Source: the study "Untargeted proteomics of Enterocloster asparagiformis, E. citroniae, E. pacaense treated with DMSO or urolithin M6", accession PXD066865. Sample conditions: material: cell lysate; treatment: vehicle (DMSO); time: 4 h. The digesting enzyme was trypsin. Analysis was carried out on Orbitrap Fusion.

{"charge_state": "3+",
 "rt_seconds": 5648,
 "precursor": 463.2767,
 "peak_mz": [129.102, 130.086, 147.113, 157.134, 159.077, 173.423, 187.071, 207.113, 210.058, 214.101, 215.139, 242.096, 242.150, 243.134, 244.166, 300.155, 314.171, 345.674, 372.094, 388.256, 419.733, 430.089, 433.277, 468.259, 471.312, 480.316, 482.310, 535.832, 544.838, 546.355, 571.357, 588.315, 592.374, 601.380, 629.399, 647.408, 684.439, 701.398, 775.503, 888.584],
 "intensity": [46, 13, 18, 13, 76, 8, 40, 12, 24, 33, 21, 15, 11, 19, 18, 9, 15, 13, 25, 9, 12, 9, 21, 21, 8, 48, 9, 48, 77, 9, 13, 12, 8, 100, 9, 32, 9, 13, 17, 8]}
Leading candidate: DALEALKTLTGKK
ID confidence: 50%
Alternatives: DAIEALKTLTGKK, 50%
Observed mass: 1386.808 Da
Marked peaks, assuming the first:
ion	m/z
y11^2	601.380
y10^2	544.838
a2	159.077
y9^2	480.316
y10-18^2	535.832
y1-18	129.102
b2	187.071
y6	647.408
int(TL)	215.139
y4	433.277
int(LE)	243.134
y1	147.113
y7	775.503
int(ALE)	314.171
y1-17	130.086
y7^2	388.256
y5	546.355
b3	300.155
y6-18	629.399
y9-18^2	471.312
y11-18^2	592.374
y8	888.584